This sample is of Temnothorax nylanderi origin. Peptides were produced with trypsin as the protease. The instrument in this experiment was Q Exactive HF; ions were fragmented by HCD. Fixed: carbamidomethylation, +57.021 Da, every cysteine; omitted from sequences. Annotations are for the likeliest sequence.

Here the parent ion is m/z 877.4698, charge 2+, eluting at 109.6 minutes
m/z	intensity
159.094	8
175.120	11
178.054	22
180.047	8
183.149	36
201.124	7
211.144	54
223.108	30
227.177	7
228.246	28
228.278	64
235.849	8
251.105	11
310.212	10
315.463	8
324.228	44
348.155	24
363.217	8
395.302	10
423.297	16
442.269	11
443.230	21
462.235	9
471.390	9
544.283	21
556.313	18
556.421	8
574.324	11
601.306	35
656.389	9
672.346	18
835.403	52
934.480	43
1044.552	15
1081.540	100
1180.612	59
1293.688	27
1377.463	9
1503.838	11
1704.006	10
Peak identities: y1 +R at 175.120; y5 at 544.283; y6 +G at 601.306; y7 +A at 672.346; y8 +Y at 835.403; y9 +V at 934.480; y10 +F at 1081.540; y11 +V at 1180.612; y12 +L at 1293.688; y14 +PL at 1503.838; b2 +SY at 251.105; b3 +P at 348.155; b5 +LL at 574.324; b4-H2O at 443.230; b5-H2O at 556.313; a2 at 223.108; internal PL-CO at 183.149; internal PL at 211.144; internal LL at 227.177; internal PLL at 324.228; internal PLLV at 423.297
Matches:
#1 SYPLLVFVYAGPNSAR [confident]
Elemental formula: C83H124N20O22
Calculated monoisotopic mass: 1752.9199 Da
Explained intensity: 71%
Backbone bonds with an ion: 11 of 15
Measured neutral mass: 1752.925 Da